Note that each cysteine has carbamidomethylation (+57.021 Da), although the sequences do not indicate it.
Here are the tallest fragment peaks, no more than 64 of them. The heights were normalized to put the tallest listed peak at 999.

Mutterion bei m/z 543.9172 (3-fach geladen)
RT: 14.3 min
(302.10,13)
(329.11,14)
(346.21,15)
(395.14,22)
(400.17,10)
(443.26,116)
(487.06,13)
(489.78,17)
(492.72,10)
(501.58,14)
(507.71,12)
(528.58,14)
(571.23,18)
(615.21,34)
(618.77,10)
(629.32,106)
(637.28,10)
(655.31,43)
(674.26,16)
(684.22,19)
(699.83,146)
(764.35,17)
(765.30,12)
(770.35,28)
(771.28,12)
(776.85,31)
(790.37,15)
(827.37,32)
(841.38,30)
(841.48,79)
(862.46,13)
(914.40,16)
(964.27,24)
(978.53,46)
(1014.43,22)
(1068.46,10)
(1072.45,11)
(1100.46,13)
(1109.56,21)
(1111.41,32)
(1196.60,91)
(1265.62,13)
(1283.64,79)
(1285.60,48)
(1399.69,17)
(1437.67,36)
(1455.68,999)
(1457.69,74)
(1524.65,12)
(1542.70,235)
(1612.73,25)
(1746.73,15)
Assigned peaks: 346.21 is y4 | 443.26 is y5 | 629.32 is y7 | 841.48 is y9 | 978.53 is y10 | 1109.56 is y11 | 1196.60 is y12 | 1283.64 is y13 | 699.83 is y14 2+ | 1455.68 is y15 | 1542.70 is y16 | 395.14 is b8 2+ | 1265.62 is y13-H2O | 1437.67 is y15-H2O | 329.11 is b4-H2O
Shortlist: {"SSGDSSMHLVGEPGAAK": "99%"}
Mods: none
Calculated mass: 1628.7464 Da
Precursor mass error: -10.2 ppm
Bonds covered: 11 of 16
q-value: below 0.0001
Protein: Uncharacterized protein (PDIGIT_LOCUS4824, A0A9W4XNP3)
Position in protein: 1793-1809
Residues whose order the peaks leave open: L9-V10, G11-E12, G14-K17

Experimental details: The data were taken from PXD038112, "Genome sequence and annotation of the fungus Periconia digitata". Biological source: Periconia digitata. Sample details: strain: Y3 (CNCM I-4278); material: mycelium. The protein sample was treated with trypsin for digestion. The instrument used was timsTOF Pro.